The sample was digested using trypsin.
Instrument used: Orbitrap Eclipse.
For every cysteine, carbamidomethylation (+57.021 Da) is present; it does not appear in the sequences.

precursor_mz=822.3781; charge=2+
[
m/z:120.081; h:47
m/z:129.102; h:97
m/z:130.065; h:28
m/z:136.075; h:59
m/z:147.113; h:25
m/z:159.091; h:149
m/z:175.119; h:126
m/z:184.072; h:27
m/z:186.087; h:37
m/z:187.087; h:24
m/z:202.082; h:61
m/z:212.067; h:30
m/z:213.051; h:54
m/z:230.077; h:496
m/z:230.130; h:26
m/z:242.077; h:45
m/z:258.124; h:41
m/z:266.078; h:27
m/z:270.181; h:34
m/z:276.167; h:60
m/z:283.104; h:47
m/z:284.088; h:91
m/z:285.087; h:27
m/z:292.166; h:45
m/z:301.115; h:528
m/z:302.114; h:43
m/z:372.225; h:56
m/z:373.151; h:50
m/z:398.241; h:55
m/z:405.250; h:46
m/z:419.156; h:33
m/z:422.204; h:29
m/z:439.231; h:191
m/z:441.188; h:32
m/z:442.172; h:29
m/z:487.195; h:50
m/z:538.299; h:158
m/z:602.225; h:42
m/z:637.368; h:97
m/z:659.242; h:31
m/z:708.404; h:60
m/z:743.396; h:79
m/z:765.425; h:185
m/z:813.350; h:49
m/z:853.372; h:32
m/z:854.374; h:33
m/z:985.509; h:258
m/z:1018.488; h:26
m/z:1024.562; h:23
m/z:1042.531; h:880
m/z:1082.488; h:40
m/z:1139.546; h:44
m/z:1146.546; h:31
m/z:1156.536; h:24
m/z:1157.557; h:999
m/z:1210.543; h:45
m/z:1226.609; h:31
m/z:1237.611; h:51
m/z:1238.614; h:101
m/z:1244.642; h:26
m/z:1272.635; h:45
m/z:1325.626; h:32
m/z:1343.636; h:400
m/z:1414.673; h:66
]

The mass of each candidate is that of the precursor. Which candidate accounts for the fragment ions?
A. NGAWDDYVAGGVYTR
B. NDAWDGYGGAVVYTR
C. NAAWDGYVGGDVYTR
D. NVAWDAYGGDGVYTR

The peptide is NDAWDGYGGAVVYTR (B). Ion types: b and y; matched: 6 for A, 17 for B, 5 for C and 4 for D.

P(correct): 99%
Peak labels:
mz,ion
136.075,Imm-Y
159.091,Imm-W
175.119,y_1
186.087,internal GGA
202.082,a_2
212.067,b_2-H2O
213.051,b_2-NH3
230.077,b_2
230.130,internal AW-CO
258.124,internal AW
270.181,internal AVV
276.167,y_2
283.104,b_3-H2O
284.088,b_3-NH3
301.115,b_3
302.114,internal WD
373.151,internal DAW
422.204,y_3-NH3
439.231,y_3
487.195,b_4
538.299,y_4
602.225,b_5
637.368,y_5
659.242,b_6
708.404,y_6
765.425,y_7
985.509,y_9
1042.531,y_10
1139.546,y_11-H2O
1157.557,y_11
1325.626,y_12-H2O
1343.636,y_12
1414.673,y_13